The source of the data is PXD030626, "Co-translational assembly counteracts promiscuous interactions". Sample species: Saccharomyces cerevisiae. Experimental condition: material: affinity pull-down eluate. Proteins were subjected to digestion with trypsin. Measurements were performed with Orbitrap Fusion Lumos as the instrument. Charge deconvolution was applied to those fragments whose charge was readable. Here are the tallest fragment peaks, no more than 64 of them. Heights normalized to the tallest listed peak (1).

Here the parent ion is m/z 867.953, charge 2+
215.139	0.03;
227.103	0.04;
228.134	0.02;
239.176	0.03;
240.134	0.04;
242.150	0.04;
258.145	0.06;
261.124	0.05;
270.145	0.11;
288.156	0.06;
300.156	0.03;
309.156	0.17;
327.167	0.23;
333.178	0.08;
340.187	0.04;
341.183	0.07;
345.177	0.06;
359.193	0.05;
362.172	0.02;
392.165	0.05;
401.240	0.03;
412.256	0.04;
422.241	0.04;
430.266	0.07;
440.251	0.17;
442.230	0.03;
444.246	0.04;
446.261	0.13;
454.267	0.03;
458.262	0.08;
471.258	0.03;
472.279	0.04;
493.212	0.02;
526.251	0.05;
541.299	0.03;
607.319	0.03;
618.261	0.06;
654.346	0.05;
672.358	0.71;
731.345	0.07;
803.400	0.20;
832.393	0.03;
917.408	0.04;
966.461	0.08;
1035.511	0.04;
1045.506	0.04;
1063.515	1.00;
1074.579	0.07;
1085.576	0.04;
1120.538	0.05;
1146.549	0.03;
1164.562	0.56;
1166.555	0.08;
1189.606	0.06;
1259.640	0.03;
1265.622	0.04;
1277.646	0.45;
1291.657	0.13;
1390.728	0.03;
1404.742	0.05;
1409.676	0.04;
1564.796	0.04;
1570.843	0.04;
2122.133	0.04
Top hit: AVSSIITPYMPEIGEK (firm)
Modifications: none | Theoretical neutral mass: 1733.8910 Da | Intensity explained: 77% | Bond coverage: 11 of 15 | From protein: Methionine--tRNA ligase, cytoplasmic (MES1, P00958) | Protein's organism: Saccharomyces cerevisiae | Neutral mass: 1733.891 Da
Peak annotations: 333.178: y3 +GEK; 446.261: y4 +I; 672.358: y6 +PE; 803.400: y7 +M; 966.461: y8 +Y; 1063.515: y9 +P; 1164.562: y10 +T; 1277.646: y11 +I; 1390.728: y12 +I; 1564.796: y14 +SS; 258.145: b3 +AVS; 345.177: b4 +S; 458.262: b5 +I; 654.346: y6-18; 1045.506: y9-18; 1146.549: y10-18; 1259.640: y11-18; 240.134: b3-18; 327.167: b4-18; 440.251: b5-18; 430.266: a5; 215.139: internal IT; 227.103: internal PE; 261.124: internal PY; 270.145: internal SSI-18; 288.156: internal SSI; 300.156: internal EIG; 340.187: internal PEI; 362.172: internal TPY; 392.165: internal PYM; 401.240: internal SSII; 493.212: internal TPYM; 526.251: internal PEIGE; 618.261: internal PYMPE; 731.345: internal PYMPEI